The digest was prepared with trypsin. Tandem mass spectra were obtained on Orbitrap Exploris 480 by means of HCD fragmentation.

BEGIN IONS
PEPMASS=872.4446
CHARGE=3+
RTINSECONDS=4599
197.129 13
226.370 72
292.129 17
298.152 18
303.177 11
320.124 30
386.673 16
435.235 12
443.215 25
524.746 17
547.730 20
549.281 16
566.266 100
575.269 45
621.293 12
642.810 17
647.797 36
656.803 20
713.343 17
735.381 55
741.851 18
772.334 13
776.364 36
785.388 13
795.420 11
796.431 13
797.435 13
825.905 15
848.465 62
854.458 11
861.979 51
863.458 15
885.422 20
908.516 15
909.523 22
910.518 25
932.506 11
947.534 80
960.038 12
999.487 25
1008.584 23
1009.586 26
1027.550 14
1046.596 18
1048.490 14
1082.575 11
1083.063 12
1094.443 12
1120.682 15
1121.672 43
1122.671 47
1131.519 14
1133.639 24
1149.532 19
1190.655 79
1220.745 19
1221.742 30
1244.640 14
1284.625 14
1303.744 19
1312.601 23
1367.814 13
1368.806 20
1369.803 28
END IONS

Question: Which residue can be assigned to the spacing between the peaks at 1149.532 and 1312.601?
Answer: Gap 163.069: tyrosine (Y), residue mass 163.063.

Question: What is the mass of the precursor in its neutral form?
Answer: M = (m/z − 1.00728) × 3 = 2614.312 Da.

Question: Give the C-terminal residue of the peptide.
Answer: Arginine, symbol R.

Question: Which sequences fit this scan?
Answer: {"RFDHSEIYTYIGSVVISVNPYR": 0.99}

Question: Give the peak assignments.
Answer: b6^2+ 386.673; y3 435.235; b7^2+ 443.215; b8^2+ 524.746; y4 549.281; b9-H2O^2+ 566.266; b9^2+ 575.269; b10-H2O^2+ 647.797; b10^2+ 656.803; b11^2+ 713.343; y6 735.381; b12^2+ 741.851; b6 772.334; b13-H2O^2+ 776.364; b14-H2O^2+ 825.905; y7 848.465; b7 885.422; y8 947.534; y9 1046.596; b8 1048.490; b9-H2O 1131.519; y10 1133.639; b9 1149.532; y11 1190.655; y12 1303.744; b10 1312.601

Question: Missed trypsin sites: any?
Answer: Yes, 1: after R1.

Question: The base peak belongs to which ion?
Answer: The peak at m/z 566.266 comes from b9-H2O^2+, that is, the first 9 residues (RFDHSEIYT), charge 2+ after loss of water.

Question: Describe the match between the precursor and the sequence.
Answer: We calculate m/z 872.4466, so the error is -2.3 ppm.